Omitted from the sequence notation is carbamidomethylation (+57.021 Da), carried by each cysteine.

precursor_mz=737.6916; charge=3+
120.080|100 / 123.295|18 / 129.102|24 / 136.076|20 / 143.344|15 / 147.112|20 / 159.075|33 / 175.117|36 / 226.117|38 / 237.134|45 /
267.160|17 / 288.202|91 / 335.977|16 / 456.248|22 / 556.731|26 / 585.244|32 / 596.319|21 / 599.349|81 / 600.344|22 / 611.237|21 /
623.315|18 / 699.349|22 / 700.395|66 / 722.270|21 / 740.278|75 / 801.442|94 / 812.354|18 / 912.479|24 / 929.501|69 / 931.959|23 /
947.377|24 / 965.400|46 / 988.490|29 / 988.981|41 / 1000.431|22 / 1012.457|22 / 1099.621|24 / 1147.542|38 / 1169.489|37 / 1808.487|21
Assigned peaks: 120.080: imm F, 801.442: y_7, 288.202: y_2, 599.349: y_5, 740.278: b_6, 929.501: y_8, 700.395: y_6, 965.400: b_8, 226.117: PQ internal, 1169.489: b_10, 175.117: y_1, 585.244: b_10^2, 556.731: b_9^2, 912.479: y_8-NH3, 947.377: b_8-H2O, 1099.621: y_10, 456.248: y_8-H2O^2, 611.237: b_5, 722.270: b_6-H2O
Best hit: ETHQDEPQFGLQTTPVDLR, probability 0.99
Modified residues: none | Chemical formula: C95H147N27O34 | Calculated monoisotopic mass: 2210.0604 Da | Mass error: -3.3 ppm | Backbone bonds with an ion: 11 of 18 | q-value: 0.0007 | Order taken from the database: E1-D5, P7-Q8, P15-D17

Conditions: Proteins were subjected to digestion with trypsin. Recorded with HCD fragmentation (instrument: Orbitrap Exploris 480).